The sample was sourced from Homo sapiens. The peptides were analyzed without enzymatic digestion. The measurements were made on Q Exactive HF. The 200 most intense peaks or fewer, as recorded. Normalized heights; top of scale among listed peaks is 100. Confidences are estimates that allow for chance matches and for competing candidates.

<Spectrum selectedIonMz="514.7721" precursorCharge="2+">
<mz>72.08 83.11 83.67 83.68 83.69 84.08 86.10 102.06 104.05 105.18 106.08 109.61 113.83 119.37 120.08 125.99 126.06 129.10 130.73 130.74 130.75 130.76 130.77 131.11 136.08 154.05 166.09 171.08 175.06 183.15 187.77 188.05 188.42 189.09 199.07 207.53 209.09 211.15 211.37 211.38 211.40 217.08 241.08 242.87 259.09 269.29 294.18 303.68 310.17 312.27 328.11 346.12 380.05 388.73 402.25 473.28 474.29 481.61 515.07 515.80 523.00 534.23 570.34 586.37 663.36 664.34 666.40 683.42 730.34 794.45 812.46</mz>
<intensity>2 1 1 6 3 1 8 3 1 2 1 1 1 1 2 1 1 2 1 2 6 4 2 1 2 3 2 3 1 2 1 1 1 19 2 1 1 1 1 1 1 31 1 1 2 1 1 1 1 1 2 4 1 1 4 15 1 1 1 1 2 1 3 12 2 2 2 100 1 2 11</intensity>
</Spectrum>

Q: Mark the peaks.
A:
86.10  immonium L/I
102.06  immonium E
183.15  internal PL-28
189.09  a2
199.07  b2-18
211.15  internal PL
217.08  b2
241.08  internal EE-18
259.09  internal EE
328.11  b3-18
346.12  b3
402.25  y3
473.28  y4
474.29  y4 M+1
586.37  y5
666.40  y6-17
683.42  y6
794.45  y7-18
812.46  y7

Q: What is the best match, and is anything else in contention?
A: SEEPLARNL
Confidence in the match: confident
Close rivals: none in contention